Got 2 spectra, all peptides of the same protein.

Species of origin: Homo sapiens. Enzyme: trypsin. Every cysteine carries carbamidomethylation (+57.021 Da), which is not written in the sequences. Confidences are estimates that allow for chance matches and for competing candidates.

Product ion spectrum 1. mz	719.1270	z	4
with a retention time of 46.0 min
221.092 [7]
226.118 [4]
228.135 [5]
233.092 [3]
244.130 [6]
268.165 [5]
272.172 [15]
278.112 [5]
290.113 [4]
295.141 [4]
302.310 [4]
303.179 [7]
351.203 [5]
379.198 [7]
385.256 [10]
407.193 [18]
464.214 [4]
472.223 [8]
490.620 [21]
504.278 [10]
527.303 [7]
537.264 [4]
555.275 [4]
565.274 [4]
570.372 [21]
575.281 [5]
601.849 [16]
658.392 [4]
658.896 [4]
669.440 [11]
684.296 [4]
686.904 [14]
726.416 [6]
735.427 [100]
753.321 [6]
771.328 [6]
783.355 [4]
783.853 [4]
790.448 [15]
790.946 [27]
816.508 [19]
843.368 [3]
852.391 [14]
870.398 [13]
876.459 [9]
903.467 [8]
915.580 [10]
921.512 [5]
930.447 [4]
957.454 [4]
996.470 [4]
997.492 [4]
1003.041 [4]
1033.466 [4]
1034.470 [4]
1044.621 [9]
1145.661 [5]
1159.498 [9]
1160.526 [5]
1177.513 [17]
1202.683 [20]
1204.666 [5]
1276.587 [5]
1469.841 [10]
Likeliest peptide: YGGPPPDSVYSGVQPGIGTEVFVGKIPR - high, 99%
Fragment assignments:
221.092	b2
226.118	internal QP
228.135	internal VQ
244.130	internal SGV
268.165	internal PGI
272.172	y2
278.112	b3
385.256	y3
407.193	internal PPPD
472.223	b5
490.620	y14^3+
555.275	internal PGIGTE
570.372	y5
601.849	y11^2+
658.392	y12^2+
658.896	y12^2+ iso1
669.440	y6
684.296	b7
686.904	y13^2+
726.416	y14-H2O^2+
735.427	y14^2+
753.321	b8-H2O
771.328	b8
790.448	y15-H2O^2+
790.946	y15-NH3^2+
816.508	y7
852.391	b9-H2O
870.398	b9
915.580	y8
1033.466	b10
1034.470	b10 iso1
1044.621	y9
1145.661	y10
1159.498	b12-H2O
1177.513	b12
1202.683	y11
1276.587	b13
1469.841	y14

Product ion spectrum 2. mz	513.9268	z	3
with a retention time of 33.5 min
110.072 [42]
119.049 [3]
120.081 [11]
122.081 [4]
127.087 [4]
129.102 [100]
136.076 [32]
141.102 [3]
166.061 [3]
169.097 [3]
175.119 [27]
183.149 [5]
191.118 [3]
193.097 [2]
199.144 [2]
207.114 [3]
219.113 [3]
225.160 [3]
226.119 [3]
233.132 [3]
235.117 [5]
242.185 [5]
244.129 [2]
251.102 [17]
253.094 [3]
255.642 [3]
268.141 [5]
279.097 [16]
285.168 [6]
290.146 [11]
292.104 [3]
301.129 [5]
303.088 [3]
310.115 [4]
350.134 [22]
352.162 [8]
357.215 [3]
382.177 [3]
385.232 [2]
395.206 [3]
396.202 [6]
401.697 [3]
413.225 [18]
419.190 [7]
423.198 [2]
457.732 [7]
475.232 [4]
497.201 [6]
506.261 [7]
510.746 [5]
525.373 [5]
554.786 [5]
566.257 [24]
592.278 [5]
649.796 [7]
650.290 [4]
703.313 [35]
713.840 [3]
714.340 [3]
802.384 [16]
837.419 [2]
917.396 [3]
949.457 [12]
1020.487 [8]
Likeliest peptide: LKDYAFVHFEDR - high, 99%
Fragment assignments:
110.072	imm H
120.081	imm F
136.076	imm Y
175.119	y1
191.118	internal AF-CO
219.113	internal AF
225.160	b2-NH3
242.185	b2
244.129	internal KD
251.102	internal DY-CO
279.097	internal DY
290.146	y2
350.134	internal DYA
352.162	y5^2+
357.215	b3
382.177	internal YAF
401.697	y6^2+
419.190	y3
475.232	y7^2+
497.201	internal DYAF
510.746	y8^2+
566.257	y4
592.278	y9^2+
649.796	y10^2+
703.313	y5
713.840	y11^2+
714.340	y11^2+ iso1
802.384	y6
949.457	y7
1020.487	y8

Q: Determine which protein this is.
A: Heterogeneous nuclear ribonucleoprotein R (HNRNPR, O43390).

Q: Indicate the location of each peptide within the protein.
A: YGGPPPDSVYSGVQPGIGTEVFVGKIPR (147-174), LKDYAFVHFEDR (373-384).

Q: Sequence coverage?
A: 6%, that is 40 of 633 residues.